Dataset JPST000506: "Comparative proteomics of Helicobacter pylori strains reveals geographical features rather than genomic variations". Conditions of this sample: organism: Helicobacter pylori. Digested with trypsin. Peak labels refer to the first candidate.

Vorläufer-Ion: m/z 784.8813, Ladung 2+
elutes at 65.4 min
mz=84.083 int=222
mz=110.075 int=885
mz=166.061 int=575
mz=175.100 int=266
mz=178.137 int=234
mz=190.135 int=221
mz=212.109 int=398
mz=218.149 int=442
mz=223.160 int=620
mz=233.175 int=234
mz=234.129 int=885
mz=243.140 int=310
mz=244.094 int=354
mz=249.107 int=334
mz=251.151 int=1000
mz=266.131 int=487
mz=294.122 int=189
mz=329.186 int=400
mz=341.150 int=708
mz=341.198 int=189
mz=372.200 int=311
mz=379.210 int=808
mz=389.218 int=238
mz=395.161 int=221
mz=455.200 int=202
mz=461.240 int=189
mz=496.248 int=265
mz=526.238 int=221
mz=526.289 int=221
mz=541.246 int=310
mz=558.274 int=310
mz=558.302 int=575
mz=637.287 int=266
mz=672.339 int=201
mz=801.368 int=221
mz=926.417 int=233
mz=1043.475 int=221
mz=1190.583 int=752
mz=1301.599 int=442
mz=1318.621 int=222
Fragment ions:
- 218.149: y2 +AK
- 461.240: y4 +NE
- 672.339: y6 +NP
- 801.368: y7 +E
- 1190.583: y10 +FLE
- 1318.621: y11 +Q
- 251.151: b2 +IH
- 379.210: b3 +Q
- 329.186: y3-H2O
- 1301.599: y11-NH3
- 389.218: internal QFL
Proposed sequence: IHQFLEENPNEAK, 99%
Mods: none
Formula: C69H105N19O23
Precursor error: -9.6 ppm
Intensity explained: 32%
Backbone bonds with an ion: 6 of 12
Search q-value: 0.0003
Source protein: DNA gyrase subunit B (gyrB, P55992)
Residues: 355-367
Taxon: Helicobacter pylori